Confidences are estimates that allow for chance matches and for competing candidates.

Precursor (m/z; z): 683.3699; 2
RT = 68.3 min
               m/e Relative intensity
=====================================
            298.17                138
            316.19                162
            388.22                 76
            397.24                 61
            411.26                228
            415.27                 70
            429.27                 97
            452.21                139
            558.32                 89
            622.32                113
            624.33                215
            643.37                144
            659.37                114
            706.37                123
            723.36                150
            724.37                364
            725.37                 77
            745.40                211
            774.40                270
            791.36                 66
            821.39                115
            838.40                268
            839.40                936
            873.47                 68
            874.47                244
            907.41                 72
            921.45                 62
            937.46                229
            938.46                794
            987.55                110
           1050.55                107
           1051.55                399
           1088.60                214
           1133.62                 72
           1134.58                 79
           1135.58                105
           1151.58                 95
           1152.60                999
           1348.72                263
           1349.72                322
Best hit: TLTIVDTGIGM(ox)TK
Match probability: 50%
Alternatives: TLTLVDTGIGM(ox)TK - 50%
These differ only by I and L, which have the same mass.
Fragment matches (best match):
452.21 y4
622.32 y6
723.36 y7
838.40 y8
937.46 y9
1050.55 y10
1151.58 y11
316.19 b3
429.27 b4
643.37 b6
388.22 y4-CH4SO
558.32 y6-CH4SO
659.37 y7-CH4SO
774.40 y8-CH4SO
873.47 y9-CH4SO
1134.58 y11-NH3
624.33 y12-NH3++
298.17 b3-H2O
411.26 b4-H2O
1135.58 y11-NH3 iso1

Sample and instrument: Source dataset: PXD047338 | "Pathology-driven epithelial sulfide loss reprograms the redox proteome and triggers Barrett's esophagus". Species of origin: Homo sapiens. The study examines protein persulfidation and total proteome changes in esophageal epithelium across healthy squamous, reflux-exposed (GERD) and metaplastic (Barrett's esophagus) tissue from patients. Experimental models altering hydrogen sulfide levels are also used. Conditions of this sample: material: esophageal biopsy. Digestion protease: trypsin. The experiment used timsTOF Pro 2 as its mass spectrometer.